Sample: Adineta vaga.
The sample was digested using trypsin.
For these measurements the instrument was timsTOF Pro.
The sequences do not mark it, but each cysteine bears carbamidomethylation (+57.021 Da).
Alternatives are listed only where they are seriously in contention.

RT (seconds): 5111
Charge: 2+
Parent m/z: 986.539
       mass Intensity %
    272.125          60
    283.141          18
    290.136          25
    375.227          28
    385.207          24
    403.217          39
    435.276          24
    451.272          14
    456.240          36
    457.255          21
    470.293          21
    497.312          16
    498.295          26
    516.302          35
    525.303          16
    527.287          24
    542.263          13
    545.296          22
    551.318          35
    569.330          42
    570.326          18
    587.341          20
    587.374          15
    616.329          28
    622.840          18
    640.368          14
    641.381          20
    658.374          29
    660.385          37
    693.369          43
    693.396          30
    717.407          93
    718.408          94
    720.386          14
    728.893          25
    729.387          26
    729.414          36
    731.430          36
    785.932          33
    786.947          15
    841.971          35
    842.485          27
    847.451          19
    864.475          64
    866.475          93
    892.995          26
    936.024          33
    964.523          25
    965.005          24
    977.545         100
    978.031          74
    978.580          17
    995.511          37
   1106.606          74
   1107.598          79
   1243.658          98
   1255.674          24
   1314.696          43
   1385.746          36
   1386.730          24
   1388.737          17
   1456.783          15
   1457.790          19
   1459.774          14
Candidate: TSTILAAAHELFGPQLFR
Probability: 0.99
Modifications: none; Chemical formula: C91H142N24O25; Calculated monoisotopic mass: 1971.0578 Da; Share of listed intensity explained: 65%; Cleavages seen: 13 of 17; Precursor neutral mass: 1971.063 Da
Peaks accounted for: y3+ 435.276, y5+ 660.385, y6+ 717.407, y7+ 864.475, y8+ 977.545, y9+ 1106.606, y10+ 1243.658, y11+ 1314.696, y12+ 1385.746, y12++ 693.369, y13+ 1456.783, y13++ 728.893, y15++ 841.971, y17++ 936.024, b3+ 290.136, b4+ 403.217, b5+ 516.302, b6+ 587.341, b7+ 658.374, b8+ 729.414, b9+ 866.475, b10+ 995.511, b12+ 1255.674, y7-NH3+ 847.451, y9-NH3++ 545.296, y13-NH3++ 720.386, b3-H2O+ 272.125, b4-H2O+ 385.207, b5-H2O+ 498.295, b6-H2O+ 569.330, b7-H2O+ 640.368, a4+ 375.227, prec-NH3++ 978.031, internal GPQ 283.141, y13+ iso1 1457.790